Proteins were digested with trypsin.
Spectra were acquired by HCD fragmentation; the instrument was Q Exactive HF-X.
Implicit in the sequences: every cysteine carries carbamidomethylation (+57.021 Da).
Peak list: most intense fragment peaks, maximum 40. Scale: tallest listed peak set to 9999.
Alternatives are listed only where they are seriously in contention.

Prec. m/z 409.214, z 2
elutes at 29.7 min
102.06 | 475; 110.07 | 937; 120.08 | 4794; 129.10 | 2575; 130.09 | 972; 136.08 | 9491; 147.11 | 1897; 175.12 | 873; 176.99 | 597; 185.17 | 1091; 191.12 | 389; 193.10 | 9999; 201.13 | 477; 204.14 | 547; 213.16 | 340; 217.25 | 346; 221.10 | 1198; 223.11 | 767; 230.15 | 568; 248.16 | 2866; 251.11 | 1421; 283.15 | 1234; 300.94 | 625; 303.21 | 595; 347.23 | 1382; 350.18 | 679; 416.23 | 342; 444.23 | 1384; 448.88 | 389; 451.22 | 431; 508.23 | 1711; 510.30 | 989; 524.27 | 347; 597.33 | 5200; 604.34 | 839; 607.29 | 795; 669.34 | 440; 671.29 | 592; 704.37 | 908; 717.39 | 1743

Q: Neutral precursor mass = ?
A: Using (m/z − 1.00728) × 2, the mass is 816.413 Da.

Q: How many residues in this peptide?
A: Residues: 7.

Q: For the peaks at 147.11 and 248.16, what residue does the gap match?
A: Observed difference: 101.05. Matching residue: threonine (T). Residue mass: 101.05.

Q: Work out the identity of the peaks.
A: y1 +K (147.11), y2 +T (248.16), y3 +V (347.23), y4 +Y (510.30), y5 +S (597.33), b2 +GY (221.10), y1-H2O (129.10), y1-NH3 (130.09), y2-H2O (230.15), a2 (193.10), VT internal (201.13), YS-CO internal (223.11), YS internal (251.11), SYV internal (350.18), SYVT internal (451.22), immonium Y (136.08)

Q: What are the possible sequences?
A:
1. GYSYVTK | near certain, 99%

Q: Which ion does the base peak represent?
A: Peak at m/z 193.10, assigned a2: the first 2 residues (GY), charge 1+, minus CO.